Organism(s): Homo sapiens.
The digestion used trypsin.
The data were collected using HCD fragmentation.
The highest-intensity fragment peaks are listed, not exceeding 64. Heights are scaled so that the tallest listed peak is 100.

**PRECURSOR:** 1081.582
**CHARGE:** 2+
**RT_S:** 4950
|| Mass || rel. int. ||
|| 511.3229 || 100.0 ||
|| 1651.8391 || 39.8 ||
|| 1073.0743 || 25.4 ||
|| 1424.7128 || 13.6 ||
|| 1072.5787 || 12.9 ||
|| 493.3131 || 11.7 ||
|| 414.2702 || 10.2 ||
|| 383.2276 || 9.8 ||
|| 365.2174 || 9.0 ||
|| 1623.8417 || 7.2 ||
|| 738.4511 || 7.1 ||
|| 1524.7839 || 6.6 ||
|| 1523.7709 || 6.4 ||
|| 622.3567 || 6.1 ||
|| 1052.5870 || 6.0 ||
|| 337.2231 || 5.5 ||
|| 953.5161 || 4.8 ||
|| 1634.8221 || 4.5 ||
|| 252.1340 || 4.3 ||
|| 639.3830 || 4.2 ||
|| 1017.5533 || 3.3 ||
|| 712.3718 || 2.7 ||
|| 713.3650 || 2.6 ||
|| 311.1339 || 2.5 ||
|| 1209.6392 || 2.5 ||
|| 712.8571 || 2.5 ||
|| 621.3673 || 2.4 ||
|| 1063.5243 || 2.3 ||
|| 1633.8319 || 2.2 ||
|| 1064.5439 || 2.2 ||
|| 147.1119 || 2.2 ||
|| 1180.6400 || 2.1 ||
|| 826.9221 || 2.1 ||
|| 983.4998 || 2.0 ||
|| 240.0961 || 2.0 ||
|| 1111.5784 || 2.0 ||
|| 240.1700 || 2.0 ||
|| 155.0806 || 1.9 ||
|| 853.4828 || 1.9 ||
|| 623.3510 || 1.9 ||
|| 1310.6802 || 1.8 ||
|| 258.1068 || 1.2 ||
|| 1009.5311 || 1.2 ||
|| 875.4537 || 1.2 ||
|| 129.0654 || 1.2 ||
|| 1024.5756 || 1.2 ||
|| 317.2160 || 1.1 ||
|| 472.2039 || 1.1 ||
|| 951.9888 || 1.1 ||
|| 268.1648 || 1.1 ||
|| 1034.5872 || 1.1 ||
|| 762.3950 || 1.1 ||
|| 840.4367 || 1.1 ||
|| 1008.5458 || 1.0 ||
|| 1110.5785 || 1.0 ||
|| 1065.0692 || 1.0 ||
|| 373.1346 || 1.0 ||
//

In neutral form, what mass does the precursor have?
Neutral mass: 2161.149 Da; formula: (m/z − 1.00728) × 2.

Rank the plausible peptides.
EQAINRAGIVQEDVQPPGLK (confidence 99%)

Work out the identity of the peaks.
int. AG at 129.0654, y1 at 147.1119, int. PG at 155.0806, b2-H2O at 240.0961, int. PPG at 252.1340, b2 at 258.1068, int. PGL at 268.1648, b3-H2O at 311.1339, y3 at 317.2160, int. PPGL at 365.2174, int. QED at 373.1346, y4 at 414.2702, int. VQED at 472.2039, y5 at 511.3229, y6-NH3 at 622.3567, y6 at 639.3830, b6 at 712.3718, b13²⁺ at 712.8571, b13²⁺+i at 713.3650, y7 at 738.4511, b14²⁺ at 762.3950, b8 at 840.4367, y8 at 853.4828, b18²⁺ at 951.9888, b9 at 953.5161, b10-H2O at 1034.5872, b10 at 1052.5870, p-H2O²⁺ at 1072.5787, p-NH3²⁺ at 1073.0743, y10 at 1110.5785, b11 at 1180.6400, y11 at 1209.6392, b13 at 1424.7128, b14 at 1523.7709, b14+i at 1524.7839, a15 at 1623.8417, b15-H2O at 1633.8319, b15-NH3 at 1634.8221, b15 at 1651.8391

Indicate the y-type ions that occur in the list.
y1, y3, y4, y5, y6, y7, y8, y10 and y11.